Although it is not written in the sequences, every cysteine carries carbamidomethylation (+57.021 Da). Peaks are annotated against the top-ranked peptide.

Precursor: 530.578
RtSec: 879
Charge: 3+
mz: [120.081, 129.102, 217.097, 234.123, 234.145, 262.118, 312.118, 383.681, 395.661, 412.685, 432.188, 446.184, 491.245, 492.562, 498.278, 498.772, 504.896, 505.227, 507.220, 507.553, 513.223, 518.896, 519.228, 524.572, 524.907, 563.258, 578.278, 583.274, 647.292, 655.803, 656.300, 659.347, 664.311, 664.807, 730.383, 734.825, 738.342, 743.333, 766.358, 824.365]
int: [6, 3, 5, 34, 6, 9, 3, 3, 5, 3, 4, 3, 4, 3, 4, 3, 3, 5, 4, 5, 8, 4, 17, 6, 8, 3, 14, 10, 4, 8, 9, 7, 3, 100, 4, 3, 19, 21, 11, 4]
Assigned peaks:
- 234.15: y2+
- 491.25: y4+
- 578.28: y5+
- 766.36: y7+
- 383.68: y7++
- 505.23: y9++
- 583.27: y10++
- 664.81: y11++
- 738.34: y12++
- 492.56: y12+++
- 262.12: b2+
- 824.37: b6+
- 412.69: b6++
- 129.10: y1-H2O+
- 647.29: y6-H2O+
- 655.80: y11-H2O++
- 656.30: y11-NH3++
- 234.12: a2+
- 524.57: prec-H2O+++
- 524.91: prec-NH3+++
- 563.26: int. YRNE
- 120.08: Imm-F
Proposed peptides:
  NFYRNETSSQESK: 99%
Elemental formula: C66H100N20O26
Calculated mass: 1588.7118 Da
Bonds covered: 8 of 12
Measured neutral mass: 1588.712 Da
Residues whose order the peaks leave open: N5-E6, T7-S8, Q10-E11, S12-K13

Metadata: Sample details: run type: standard. For these spectra the fragmentation method was HCD. No biological sample was used; the peptides were synthesised.